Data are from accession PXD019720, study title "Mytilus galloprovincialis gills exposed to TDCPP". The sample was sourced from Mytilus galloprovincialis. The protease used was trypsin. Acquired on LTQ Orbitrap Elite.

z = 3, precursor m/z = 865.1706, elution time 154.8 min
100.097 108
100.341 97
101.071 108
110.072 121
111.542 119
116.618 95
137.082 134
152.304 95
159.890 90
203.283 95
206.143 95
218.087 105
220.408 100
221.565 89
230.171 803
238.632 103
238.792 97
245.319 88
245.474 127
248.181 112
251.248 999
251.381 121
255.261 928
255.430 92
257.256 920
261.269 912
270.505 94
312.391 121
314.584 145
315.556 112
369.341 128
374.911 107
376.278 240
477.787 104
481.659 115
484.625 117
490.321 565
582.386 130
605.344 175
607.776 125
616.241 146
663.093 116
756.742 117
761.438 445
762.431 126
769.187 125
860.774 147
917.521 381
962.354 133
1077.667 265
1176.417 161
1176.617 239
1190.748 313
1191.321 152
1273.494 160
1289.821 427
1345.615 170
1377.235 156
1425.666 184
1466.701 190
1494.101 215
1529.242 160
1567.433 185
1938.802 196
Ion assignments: 376.278 [y(1)] | 490.321 [y(2)] | 605.344 [y(3)] | 761.438 [y(5)] | 917.521 [y(7)] | 1176.617 [y(9)] | 1077.667 [b(5)] | 1190.748 [b(6)] | 1289.821 [b(7)] | 101.071 [imm(Q)] | 230.171 [intact tag]
Assignment: [TMT6plex]-IK[TMT6plex]TEFLVQMQGVGVDNK[TMT6plex], near certain
Mods: a TMT 6/10/11-plex tag on the N-terminus, a TMT 6/10/11-plex tag on K2 and a TMT 6/10/11-plex tag on K17
Chemical formula: C108[13C]12H200N25[15N]3O32S
Calculated mass: 2592.4918 Da
Mass error: -0.7 ppm
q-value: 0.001
Protein match: vesicle-fusing ATPase (MGAL_10B041428, A0A8B6GF72)
Organism: Mytilus galloprovincialis
Order taken from the database: I1-F5, M9-Q10, G11-V12, G13-V14